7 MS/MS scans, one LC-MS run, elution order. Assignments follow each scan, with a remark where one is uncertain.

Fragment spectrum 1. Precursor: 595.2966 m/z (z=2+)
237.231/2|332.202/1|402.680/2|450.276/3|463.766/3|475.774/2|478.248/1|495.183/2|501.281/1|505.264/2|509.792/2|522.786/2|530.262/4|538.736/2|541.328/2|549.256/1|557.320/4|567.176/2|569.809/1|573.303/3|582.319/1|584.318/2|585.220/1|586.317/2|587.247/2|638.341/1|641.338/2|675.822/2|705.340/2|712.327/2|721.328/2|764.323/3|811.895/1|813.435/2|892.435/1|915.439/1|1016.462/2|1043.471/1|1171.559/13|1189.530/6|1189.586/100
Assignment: KTTFYASESR, probability 0.40 or something unlisted, probability 0.60
Interpreted peaks: y5 (549.256); b5 (641.338); y6 (712.327); y9-H2O (1043.471); prec (1189.586)

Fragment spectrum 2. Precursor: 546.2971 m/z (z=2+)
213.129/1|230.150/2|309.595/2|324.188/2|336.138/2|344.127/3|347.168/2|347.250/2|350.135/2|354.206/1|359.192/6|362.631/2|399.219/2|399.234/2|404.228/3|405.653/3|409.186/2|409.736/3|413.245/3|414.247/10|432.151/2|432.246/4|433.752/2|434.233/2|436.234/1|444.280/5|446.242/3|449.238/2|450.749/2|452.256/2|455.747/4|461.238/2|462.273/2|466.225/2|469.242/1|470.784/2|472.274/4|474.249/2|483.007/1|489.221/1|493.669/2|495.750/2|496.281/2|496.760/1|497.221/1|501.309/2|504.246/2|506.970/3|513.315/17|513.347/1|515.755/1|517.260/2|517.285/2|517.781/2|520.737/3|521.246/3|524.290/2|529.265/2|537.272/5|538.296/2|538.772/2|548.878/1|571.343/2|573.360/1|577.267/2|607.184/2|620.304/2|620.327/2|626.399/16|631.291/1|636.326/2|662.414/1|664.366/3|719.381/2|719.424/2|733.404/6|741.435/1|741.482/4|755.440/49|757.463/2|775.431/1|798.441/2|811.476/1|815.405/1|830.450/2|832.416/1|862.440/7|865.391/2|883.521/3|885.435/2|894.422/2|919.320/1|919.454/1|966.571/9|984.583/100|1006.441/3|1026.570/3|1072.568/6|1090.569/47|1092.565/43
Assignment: not identified

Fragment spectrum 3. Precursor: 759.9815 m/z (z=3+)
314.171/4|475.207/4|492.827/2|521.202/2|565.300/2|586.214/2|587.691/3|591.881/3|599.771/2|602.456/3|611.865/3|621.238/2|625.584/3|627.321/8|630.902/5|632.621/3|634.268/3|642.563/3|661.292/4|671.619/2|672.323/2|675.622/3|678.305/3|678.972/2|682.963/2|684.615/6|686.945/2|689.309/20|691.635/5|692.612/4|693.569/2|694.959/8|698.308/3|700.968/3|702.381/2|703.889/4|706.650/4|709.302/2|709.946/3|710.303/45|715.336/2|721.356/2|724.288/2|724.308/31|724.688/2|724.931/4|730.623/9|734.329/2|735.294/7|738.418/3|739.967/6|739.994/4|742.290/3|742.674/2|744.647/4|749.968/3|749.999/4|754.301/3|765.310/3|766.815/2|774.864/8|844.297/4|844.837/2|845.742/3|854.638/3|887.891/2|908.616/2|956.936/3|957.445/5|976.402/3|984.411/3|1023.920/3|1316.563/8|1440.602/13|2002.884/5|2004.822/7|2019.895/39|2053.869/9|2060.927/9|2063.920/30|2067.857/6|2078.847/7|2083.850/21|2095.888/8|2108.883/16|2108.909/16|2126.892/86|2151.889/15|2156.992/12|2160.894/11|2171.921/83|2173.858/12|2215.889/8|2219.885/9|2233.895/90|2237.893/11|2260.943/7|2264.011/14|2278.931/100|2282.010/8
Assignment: no reliable match

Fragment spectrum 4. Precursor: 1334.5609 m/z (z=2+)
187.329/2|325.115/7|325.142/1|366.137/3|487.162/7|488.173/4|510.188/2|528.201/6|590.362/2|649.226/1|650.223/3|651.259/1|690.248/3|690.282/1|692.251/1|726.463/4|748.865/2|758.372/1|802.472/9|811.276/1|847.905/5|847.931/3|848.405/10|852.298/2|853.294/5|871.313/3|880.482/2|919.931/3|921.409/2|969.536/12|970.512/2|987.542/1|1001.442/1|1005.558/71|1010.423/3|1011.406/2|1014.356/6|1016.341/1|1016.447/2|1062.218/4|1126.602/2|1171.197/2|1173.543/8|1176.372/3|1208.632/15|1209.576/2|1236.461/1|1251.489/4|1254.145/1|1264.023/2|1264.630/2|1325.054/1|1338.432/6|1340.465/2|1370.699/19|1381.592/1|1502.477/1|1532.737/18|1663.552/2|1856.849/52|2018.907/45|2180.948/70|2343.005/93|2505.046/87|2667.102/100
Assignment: no peptide assigned

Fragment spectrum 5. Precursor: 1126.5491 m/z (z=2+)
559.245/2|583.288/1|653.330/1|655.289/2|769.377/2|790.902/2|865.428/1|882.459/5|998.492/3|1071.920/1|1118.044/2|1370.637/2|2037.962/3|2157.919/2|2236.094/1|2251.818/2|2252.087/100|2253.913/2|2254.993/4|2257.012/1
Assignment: not identified

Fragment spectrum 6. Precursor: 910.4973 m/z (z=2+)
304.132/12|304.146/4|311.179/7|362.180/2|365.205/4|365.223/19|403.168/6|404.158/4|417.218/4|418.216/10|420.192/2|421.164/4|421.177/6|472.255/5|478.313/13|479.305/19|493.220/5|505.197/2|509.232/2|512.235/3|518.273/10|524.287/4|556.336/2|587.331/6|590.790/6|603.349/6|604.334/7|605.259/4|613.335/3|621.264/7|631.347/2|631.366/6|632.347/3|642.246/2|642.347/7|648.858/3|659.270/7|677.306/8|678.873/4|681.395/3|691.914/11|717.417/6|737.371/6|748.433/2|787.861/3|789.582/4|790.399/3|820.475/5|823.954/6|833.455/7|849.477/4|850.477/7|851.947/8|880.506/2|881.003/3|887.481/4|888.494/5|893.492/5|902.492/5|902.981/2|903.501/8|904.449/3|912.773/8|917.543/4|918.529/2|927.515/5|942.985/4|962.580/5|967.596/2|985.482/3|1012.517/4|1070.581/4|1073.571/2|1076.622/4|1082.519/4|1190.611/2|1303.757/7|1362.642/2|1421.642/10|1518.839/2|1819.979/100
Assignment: not identified

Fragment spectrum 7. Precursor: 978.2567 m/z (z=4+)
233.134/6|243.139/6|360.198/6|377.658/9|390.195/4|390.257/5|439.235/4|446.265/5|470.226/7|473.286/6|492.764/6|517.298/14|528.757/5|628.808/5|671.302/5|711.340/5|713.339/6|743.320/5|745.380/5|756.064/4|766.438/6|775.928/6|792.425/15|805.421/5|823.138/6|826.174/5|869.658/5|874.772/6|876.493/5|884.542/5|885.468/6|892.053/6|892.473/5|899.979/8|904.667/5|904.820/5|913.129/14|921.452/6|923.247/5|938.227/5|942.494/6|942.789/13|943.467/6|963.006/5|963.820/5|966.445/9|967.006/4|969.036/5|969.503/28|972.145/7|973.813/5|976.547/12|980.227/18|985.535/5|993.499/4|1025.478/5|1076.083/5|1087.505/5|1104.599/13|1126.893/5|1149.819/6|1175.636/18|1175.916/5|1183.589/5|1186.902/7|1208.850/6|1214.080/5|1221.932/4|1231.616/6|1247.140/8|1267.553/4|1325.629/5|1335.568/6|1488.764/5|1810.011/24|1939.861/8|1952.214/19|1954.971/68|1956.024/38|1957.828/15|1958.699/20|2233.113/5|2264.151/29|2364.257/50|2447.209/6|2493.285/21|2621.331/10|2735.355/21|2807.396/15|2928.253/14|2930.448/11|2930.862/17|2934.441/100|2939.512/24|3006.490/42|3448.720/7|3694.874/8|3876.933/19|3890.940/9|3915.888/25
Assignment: no reliable match
Some peaks fit a peptide that may have been co-isolated: M(+15.99)LVVLLQANRDPDARIDEAQVEQDAQALFQAGELK (4+, m/z 978.51): b3 (360.198); y5 (517.298); y7 (792.425); y9 (976.547); y10 (1104.599); y11 (1175.636); b22 (2493.285); b23 (2621.331); b25 (2807.396); b27 (3006.490)

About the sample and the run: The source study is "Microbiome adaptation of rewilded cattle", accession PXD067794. The biological source of the sample is Bos taurus. Experimental condition: material: feces; setting: rewilded free-ranging herd, forest and coastal foraging; extract: microbial cell protein, in-gel tryptic digest. Peptides were produced with trypsin as the protease. Which instrument? timsTOF Pro.